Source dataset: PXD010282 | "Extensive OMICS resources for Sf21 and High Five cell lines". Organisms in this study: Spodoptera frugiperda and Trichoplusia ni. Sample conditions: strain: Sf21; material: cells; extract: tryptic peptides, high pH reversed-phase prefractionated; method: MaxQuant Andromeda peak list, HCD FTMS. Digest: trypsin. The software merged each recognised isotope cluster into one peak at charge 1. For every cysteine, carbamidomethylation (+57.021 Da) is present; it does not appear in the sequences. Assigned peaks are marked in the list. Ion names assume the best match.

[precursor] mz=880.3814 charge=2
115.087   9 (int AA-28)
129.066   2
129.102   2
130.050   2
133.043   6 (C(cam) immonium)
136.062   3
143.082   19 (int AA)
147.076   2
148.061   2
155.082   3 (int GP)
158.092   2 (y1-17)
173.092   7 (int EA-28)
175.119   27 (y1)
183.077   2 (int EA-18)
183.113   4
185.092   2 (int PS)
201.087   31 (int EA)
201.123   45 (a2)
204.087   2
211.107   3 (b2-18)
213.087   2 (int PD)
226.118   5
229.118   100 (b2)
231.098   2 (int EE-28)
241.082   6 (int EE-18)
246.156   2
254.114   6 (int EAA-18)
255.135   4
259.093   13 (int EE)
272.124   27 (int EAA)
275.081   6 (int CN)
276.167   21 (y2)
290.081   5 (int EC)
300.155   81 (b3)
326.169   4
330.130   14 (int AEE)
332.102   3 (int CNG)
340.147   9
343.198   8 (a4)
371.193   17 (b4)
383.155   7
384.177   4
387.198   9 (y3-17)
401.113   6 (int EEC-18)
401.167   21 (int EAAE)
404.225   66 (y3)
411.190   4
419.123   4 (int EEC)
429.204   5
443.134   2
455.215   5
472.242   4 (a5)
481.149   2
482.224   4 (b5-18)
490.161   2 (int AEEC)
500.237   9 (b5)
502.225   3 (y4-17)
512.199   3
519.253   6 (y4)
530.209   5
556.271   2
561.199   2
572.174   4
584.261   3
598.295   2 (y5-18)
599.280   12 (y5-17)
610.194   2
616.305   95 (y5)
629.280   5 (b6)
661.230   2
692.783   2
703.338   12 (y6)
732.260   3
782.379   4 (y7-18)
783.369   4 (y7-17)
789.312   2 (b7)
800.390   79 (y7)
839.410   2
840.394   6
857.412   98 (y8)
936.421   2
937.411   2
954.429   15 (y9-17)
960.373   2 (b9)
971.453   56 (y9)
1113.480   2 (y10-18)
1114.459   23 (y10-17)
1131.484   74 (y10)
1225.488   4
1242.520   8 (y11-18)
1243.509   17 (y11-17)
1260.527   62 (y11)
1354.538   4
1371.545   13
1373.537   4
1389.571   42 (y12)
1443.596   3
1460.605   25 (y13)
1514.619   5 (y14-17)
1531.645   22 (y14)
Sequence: VEAAEECNGPSPDQTR (0.99)
Calculated monoisotopic mass: 1758.7479 Da; Precursor mass error: +0.2 ppm; Intensity explained: 90%; Neutral mass: 1758.748 Da